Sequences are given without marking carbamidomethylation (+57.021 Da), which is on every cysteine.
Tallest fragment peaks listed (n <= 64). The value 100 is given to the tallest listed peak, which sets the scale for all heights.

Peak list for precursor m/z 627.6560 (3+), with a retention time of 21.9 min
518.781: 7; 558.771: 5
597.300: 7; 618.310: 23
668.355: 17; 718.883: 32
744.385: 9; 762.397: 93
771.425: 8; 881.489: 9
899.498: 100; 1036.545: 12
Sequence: GSNVSTVAEHPQGEILSR
Certainty: 90%
Other contenders: none
Theoretical neutral mass: 1879.9388 Da; Precursor error: +3.9 ppm; Share of listed intensity explained: 80%; Bonds covered: 5 of 17; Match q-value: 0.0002; Stretches of unproven order: G1-V4, V7-E9, P11-R18
Marked peaks: 518.781 is y9^2, 668.355 is y12^2, 718.883 is y13^2, 762.397 is y14^2, 881.489 is y8-H2O, 899.498 is y8

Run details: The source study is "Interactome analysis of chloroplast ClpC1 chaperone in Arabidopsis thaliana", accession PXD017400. Sample from Arabidopsis thaliana. Sample conditions: material: rosette leaf, StrepTactin affinity eluate. Digestion of the proteins employed trypsin. The peptides were measured on Q Exactive.